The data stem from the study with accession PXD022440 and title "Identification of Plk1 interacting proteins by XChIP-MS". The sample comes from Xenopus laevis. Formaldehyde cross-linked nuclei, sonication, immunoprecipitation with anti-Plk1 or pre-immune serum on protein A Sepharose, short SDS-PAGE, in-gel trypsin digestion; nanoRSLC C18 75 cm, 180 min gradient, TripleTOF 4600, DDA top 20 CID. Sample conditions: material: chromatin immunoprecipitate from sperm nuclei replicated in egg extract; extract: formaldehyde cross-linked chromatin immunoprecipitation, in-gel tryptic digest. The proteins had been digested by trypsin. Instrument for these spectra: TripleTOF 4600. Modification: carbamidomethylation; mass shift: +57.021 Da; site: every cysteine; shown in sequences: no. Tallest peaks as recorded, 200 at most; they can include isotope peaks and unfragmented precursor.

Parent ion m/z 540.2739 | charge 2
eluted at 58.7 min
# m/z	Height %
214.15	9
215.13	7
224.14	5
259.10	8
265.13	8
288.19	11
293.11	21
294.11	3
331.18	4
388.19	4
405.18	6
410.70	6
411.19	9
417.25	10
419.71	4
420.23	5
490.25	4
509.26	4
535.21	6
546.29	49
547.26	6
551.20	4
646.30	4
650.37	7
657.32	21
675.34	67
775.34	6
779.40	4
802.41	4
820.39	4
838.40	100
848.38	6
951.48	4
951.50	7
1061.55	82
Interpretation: QLYEEELR
Certainty: tentative, 50%
Runners-up: QLYEEEIR (tentative, 50%)
These differ only by I and L, which have the same mass.
Interpreted peaks for the leading candidate:
a2+ 214.15
b3-NH3+ 388.19
y6-H2O++ 410.70
y6-NH3++ 411.19
y3+ 417.25
y6++ 419.71
y4+ 546.29
int(YEEE) 551.20
y5-H2O+ 657.32
y5+ 675.34
y6-H2O+ 820.39
y6+ 838.40
y7+ 951.48